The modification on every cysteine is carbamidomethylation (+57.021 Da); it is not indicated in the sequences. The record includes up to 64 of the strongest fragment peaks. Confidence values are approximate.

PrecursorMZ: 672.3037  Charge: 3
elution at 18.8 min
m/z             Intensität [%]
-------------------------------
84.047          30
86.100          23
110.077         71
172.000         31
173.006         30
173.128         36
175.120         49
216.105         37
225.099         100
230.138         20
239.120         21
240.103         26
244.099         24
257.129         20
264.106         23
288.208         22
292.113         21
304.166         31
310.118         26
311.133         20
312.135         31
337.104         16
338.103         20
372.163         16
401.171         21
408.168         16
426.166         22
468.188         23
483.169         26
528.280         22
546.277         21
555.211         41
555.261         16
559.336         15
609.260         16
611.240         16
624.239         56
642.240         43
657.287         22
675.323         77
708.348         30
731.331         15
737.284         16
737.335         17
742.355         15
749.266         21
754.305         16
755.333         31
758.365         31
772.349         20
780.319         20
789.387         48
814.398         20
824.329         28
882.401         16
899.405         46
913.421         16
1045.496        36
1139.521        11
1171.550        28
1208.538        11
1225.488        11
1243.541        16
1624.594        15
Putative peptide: SHSNESLSQQQNEEIER, 0.99
Calculated monoisotopic mass: 2013.8988 Da
Mass error: -4.7 ppm
Intensity explained: 42%
Cleavages seen: 11 of 16
Organism: Helicobacter pylori
Precursor neutral mass: 2013.889 Da
Order not fixed by the main ion series: S1-H2, S8-Q9, E13-I15
Peak labels: b2 (225.099); y5 (675.323); b6-H2O (624.239); y1 (175.120); y6 (789.387); y7-H2O (899.405); b6 (642.240); b5 (555.211); y8 (1045.496); b3 (312.135); b7 (755.333); y2 (304.166); int(HSNE) (468.188); y4-H2O (528.280); b4 (426.166); y6-NH3 (772.349); b7-H2O (737.335); b4-H2O (408.168); y10-NH3 (1243.541); b11-H2O (1208.538)

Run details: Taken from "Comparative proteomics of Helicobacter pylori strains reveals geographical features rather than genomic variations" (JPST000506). Sample details: organism: Helicobacter pylori. Proteolytic enzyme: trypsin.